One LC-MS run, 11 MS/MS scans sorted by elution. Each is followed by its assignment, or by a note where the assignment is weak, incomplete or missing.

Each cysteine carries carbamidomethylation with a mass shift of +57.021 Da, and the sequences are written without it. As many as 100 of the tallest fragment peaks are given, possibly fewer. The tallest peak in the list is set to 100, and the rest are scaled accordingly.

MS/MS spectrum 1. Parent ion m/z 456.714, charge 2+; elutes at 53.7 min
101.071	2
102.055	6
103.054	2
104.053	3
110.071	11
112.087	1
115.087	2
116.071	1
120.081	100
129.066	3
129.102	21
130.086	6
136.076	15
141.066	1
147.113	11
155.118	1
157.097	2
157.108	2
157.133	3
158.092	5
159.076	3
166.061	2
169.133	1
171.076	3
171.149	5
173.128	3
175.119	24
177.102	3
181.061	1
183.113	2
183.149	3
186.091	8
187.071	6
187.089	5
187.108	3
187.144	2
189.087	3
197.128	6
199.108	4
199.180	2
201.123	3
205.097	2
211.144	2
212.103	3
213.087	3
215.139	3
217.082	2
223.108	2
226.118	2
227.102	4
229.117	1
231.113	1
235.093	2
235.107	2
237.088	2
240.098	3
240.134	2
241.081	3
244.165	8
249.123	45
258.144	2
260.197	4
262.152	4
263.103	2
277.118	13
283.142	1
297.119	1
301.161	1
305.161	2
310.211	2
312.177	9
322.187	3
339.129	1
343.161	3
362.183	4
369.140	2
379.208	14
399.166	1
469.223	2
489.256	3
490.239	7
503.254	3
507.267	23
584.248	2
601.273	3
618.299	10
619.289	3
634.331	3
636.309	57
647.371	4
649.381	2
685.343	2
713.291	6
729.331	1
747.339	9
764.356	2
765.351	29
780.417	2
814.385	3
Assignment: FEEQGFR
Chance of being right: 98%
Alternatives: n/a
Modified residues: none
Calculated mass: 911.4137 Da
Precursor neutral mass: 911.413 Da
Order taken from the database: none
What each peak is:
120.08	immonium F
636.31	y5
249.12	a2
765.35	y6
175.12	y1
507.27	y4
379.21	y3
277.12	b2
618.30	y5-H2O
747.34	y6-H2O
490.24	y4-NH3
102.06	immonium E
158.09	y1-NH3
362.18	y3-NH3
489.26	y4-H2O
322.19	y2
177.10	int. GF-CO
101.07	immonium Q
305.16	y2-NH3
157.11	y1-H2O
205.10	int. GF
112.09	immonium R-NH3

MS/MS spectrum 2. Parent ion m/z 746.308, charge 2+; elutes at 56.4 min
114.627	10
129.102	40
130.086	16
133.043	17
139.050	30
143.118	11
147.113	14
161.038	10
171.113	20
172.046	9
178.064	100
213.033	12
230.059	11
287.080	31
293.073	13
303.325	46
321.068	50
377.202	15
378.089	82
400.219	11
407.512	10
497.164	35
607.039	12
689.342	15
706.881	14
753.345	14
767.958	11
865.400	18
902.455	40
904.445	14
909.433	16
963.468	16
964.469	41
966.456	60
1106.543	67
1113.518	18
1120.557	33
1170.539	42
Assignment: unidentified
Precursor neutral mass: 1490.601 Da

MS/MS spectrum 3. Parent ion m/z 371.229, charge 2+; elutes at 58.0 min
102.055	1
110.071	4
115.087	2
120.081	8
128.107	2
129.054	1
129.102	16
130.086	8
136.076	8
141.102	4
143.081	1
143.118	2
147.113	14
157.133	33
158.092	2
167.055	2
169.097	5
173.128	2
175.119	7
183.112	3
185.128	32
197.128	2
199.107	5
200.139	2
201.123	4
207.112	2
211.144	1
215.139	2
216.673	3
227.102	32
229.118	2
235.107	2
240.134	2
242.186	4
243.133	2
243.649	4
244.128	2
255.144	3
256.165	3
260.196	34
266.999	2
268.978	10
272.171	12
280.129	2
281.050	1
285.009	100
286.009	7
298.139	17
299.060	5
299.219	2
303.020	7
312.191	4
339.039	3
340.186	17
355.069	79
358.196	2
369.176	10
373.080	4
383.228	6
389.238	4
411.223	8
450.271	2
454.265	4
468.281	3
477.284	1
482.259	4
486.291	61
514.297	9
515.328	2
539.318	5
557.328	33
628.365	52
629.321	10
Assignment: IAAPEIK
Chance of being right: 95%
Alternatives: n/a
Modified residues: none
Calculated mass: 740.4432 Da
Precursor neutral mass: 740.443 Da
Order taken from the database: none
What each peak is:
486.29	y4
628.37	y6
260.20	y2
557.33	y5
157.13	a2
185.13	b2
340.19	int. PEI
298.14	int. APE
129.10	y1-H2O
147.11	y1
369.18	int. AAPE
130.09	y1-NH3
411.22	int. APEI
539.32	y5-H2O
482.26	b5
389.24	y3
242.19	y2-H2O
243.65	y4(2+)
454.27	a5
256.17	b3
468.28	y4-H2O
280.13	int. APE-H2O
240.13	int. AAP
102.06	immonium E

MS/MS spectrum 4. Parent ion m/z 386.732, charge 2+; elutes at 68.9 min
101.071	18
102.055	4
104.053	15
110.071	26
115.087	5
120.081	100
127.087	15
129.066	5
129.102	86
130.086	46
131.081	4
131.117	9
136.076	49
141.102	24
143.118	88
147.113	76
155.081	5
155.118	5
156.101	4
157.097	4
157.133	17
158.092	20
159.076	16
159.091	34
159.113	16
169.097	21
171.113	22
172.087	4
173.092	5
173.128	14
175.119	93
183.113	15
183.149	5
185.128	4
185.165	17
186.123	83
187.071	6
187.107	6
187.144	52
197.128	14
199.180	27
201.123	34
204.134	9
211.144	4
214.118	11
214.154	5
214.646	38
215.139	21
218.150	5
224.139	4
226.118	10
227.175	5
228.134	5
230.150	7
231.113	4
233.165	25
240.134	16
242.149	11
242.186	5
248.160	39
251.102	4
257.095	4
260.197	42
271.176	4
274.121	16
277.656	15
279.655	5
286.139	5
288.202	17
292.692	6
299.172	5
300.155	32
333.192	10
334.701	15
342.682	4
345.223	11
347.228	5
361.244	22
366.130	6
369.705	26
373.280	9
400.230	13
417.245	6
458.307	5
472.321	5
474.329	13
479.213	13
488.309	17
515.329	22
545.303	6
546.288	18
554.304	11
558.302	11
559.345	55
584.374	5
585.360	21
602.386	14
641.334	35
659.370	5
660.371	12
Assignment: no peptide assigned
Precursor neutral mass: 771.449 Da

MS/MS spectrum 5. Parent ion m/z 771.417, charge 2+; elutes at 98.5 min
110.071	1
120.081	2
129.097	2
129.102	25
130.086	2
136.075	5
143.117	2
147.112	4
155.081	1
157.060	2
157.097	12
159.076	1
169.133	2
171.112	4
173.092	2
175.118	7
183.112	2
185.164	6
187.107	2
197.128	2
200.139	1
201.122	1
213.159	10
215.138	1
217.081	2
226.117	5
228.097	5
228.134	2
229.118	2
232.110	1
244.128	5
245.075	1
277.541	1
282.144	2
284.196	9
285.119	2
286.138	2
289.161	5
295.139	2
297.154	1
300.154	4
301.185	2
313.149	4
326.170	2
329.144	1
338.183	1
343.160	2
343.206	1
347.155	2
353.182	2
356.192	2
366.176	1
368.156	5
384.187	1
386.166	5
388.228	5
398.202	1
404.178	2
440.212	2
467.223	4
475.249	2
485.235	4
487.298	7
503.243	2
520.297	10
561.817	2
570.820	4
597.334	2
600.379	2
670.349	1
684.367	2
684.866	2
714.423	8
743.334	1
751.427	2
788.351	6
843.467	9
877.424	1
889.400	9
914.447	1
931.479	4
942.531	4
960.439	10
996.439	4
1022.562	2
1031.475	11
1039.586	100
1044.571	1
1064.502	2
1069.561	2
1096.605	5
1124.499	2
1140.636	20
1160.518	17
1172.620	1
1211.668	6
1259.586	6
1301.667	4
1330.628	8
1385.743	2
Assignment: unidentified
Precursor neutral mass: 1540.819 Da
Part of the spectrum fits: VLAVEAATGTEYYR, charge 2, m/z 771.89; its peaks: y1 175.12, b2 213.16, b3 284.20, y2 338.18, y7 889.40, y8 960.44, y9 1031.48, y10 1160.52, y11 1259.59, y12 1330.63

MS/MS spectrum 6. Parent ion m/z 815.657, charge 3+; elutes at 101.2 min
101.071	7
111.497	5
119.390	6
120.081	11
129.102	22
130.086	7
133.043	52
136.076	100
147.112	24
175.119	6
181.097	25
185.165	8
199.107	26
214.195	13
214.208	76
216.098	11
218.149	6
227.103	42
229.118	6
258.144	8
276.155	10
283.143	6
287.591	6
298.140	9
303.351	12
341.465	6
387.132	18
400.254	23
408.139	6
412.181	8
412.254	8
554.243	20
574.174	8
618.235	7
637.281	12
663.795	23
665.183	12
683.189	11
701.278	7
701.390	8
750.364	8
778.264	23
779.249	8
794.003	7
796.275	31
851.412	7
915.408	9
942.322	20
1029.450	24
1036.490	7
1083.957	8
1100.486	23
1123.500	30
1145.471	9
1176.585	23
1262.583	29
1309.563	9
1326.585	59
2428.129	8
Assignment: CNM[Oxidation]CTLYCPEANTLM[Oxidation]YDEK
Chance of being right: 99%
Alternatives: n/a
Modified residues: oxidation on M3 and oxidation on M15
Calculated mass: 2443.9463 Da
Precursor neutral mass: 2443.949 Da
Order taken from the database: C1-T5, Y7-C8, P9-E10, T13-L14, Y16-D17
What each peak is:
136.08	immonium Y
1326.59	y11
133.04	a1
227.10	int. PE
796.28	b6
1262.58	y11-CH4SO
199.11	int. PE-CO
1029.45	y8
147.11	y1
1100.49	y9
778.26	b6-H2O
663.80	y11(2+)
129.10	y1-H2O
554.24	y4
387.13	int. CPE
637.28	y5-CH4SO
665.18	b5-H2O
216.10	int. NT
683.19	b5
276.16	y2
298.14	int. PEA
915.41	y7
1309.56	y11-NH3
750.36	y6-CH4SO
258.14	y2-H2O
412.18	int. PEAN
779.25	b6-NH3
851.41	y7-CH4SO
701.28	y5
130.09	y1-NH3
1036.49	y9-CH4SO
408.14	int. YDE

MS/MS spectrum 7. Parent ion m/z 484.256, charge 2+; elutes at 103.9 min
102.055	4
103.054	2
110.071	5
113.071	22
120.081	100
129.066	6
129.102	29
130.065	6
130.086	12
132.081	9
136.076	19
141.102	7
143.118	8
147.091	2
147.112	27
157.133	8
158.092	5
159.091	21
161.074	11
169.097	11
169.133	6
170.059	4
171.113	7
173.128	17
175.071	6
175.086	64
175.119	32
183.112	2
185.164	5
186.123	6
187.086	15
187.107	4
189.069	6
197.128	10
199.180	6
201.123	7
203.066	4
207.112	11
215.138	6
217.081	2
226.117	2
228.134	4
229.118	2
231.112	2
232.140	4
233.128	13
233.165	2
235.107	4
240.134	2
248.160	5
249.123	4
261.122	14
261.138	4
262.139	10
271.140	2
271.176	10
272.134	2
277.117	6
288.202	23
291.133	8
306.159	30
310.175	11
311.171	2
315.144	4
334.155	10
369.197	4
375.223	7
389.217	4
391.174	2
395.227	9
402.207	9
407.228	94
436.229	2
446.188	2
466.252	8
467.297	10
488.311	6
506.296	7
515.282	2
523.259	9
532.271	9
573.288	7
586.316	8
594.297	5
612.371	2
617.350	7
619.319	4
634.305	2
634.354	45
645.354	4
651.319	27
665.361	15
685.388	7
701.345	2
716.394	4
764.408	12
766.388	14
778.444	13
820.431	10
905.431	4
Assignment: FWGAVPYK
Chance of being right: 98%
Alternatives: n/a
Modified residues: none
Calculated mass: 966.4963 Da
Precursor neutral mass: 966.497 Da
Order taken from the database: none
What each peak is:
120.08	immonium F
407.23	y3
634.35	y6
306.16	a2
129.10	y1-H2O
147.11	y1
159.09	immonium W
136.08	immonium Y
130.09	y1-NH3
310.18	y2
334.16	b2
820.43	y7
402.21	y7-NH3(2+)
506.30	y4
228.13	int. GAV
315.14	int. WGA
389.22	y3-H2O
391.17	b3

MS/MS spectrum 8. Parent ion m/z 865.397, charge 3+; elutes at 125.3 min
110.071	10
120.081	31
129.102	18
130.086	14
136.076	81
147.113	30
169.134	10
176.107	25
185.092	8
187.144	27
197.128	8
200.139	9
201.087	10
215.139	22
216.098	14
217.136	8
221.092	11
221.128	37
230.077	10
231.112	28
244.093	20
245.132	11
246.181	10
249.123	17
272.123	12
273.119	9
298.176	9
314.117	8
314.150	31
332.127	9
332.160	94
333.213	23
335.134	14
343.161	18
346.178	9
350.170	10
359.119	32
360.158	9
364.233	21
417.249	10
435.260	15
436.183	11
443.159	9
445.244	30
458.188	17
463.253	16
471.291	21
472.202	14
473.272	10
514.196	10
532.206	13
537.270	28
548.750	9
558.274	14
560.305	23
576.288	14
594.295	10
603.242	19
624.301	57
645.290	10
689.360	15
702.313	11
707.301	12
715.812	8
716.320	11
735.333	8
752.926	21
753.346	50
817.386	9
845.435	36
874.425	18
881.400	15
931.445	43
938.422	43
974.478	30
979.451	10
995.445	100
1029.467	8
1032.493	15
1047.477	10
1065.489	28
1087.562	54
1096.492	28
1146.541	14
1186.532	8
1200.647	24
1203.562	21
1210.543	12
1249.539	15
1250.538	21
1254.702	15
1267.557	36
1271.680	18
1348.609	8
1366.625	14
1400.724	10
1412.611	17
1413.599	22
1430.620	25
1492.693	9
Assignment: no confident match
Precursor neutral mass: 2593.169 Da

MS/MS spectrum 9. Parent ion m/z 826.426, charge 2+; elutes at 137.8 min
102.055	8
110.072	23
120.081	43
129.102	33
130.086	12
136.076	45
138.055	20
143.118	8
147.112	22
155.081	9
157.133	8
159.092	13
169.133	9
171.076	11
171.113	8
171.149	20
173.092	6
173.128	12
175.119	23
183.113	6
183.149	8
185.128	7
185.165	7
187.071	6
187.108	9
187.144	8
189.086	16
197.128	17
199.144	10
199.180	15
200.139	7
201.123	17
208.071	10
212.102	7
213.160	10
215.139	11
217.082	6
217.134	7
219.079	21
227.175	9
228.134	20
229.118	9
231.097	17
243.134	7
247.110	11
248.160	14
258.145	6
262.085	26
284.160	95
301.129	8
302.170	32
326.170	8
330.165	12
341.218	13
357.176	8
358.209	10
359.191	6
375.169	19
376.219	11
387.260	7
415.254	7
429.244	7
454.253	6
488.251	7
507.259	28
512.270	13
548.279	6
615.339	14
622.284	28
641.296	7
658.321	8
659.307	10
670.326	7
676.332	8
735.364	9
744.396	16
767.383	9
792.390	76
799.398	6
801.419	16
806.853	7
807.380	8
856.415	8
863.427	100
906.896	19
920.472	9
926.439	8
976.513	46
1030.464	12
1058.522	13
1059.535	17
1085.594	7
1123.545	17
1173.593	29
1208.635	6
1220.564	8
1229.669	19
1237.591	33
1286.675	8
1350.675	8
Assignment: unassigned
Precursor neutral mass: 1650.837 Da

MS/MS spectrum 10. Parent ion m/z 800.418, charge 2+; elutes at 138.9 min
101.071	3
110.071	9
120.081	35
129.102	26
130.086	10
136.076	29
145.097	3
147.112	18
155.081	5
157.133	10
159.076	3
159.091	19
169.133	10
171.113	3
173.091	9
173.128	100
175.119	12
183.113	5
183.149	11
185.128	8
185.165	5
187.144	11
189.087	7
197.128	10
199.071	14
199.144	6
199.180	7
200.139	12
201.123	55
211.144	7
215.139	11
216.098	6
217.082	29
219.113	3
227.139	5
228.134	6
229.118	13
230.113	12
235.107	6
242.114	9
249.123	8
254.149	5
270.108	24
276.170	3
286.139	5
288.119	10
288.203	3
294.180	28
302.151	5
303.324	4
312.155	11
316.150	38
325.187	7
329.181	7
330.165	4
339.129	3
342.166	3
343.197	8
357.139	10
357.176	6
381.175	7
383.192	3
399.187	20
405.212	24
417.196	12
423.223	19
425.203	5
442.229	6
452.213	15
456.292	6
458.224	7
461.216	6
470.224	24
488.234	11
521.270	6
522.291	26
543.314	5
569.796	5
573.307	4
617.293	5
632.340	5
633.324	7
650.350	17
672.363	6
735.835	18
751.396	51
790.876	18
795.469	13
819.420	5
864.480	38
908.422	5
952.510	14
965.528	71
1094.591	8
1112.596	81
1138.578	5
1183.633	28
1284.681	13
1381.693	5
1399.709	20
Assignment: none found
Precursor neutral mass: 1598.821 Da

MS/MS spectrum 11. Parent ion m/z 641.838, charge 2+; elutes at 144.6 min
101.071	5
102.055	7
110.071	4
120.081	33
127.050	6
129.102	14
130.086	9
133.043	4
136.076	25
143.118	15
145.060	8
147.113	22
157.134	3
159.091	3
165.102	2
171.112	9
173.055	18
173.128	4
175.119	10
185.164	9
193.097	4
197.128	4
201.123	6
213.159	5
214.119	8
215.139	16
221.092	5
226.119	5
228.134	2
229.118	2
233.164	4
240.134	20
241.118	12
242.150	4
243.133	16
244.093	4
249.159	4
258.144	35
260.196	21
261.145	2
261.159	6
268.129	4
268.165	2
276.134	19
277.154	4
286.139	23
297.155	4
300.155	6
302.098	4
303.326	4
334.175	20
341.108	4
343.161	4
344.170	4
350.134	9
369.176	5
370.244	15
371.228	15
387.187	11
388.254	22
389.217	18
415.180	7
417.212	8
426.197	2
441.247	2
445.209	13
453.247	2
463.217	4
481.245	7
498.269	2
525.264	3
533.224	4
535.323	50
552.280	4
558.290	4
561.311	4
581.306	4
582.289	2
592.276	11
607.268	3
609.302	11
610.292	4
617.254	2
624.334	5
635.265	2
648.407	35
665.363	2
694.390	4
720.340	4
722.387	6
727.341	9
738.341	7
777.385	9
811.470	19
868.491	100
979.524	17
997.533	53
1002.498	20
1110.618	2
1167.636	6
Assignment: DGIEGIEFFKK
Chance of being right: 90%
Alternatives: n/a
Modified residues: none
Calculated mass: 1281.6605 Da
Precursor neutral mass: 1281.661 Da
Order taken from the database: I6-K10
What each peak is:
868.49	y7
997.53	y8
258.14	a3
120.08	immonium F
286.14	b3
147.11	y1
811.47	y6
173.06	b2
979.52	y8-H2O
129.10	y1-H2O
387.19	a4
130.09	y1-NH3
145.06	a2
102.06	immonium E
415.18	b4
1167.64	y10
300.16	int. GIE
268.13	b3-H2O
552.28	int. EFFK
1110.62	y9

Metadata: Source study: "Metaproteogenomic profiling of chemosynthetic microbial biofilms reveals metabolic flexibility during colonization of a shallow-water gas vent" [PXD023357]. The sample: organism: microbial mat metagenome (Epsilon- and Gammaproteobacteria); material: filamentous microbial biofilm; setting: shallow-water marine gas vent, about 3 m depth; extract: total protein, Laemmli buffer and urea, in-gel trypsin digest; method: label-free nanoLC-MS/MS, C18, Q Exactive HF, data-dependent acquisition. Proteins were subjected to digestion with trypsin.